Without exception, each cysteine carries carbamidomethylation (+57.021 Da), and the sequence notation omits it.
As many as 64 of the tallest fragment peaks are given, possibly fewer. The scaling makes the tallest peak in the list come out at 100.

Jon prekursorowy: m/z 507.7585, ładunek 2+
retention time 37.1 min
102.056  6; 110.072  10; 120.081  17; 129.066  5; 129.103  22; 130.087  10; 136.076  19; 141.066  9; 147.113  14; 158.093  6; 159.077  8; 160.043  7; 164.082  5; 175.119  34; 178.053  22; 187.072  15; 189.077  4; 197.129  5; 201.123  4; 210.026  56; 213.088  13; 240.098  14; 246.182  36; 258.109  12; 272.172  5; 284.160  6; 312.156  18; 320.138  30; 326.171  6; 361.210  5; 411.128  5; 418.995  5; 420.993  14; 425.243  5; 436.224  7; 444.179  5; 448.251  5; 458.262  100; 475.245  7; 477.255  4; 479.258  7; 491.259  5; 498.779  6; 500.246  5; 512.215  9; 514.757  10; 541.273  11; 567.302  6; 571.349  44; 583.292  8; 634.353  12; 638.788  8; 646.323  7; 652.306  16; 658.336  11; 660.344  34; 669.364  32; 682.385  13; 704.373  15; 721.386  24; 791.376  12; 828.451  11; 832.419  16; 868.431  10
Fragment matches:
- imm E, 102.056
- y1-H2O, 129.103
- y1-NH3, 130.087
- y1, 147.113
- a2, 159.077
- b2, 187.072
- y2, 246.182
- internal PDV, 312.156
- internal LPD, 326.171
- y3, 361.210
- internal LPDV, 425.243
- b4, 444.179
- y4, 458.262
- y5, 571.349
- y6-NH3, 682.385
- y7, 828.451
Likeliest peptide: ADEQLPDVK [very high]
Formula: C43H71N11O17
Precursor error: -0.5 ppm
Bond coverage: 6 of 8
Source protein: Putative sphingomylinase (SM, Q0ZAI8)
Position in protein: 145-153
Species: Chlamydomonas reinhardtii

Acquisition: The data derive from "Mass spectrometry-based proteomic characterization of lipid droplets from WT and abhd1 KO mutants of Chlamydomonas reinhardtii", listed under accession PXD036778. Sample organism: Chlamydomonas reinhardtii. The peptides result from digestion with trypsin. These spectra were measured on Q Exactive HF.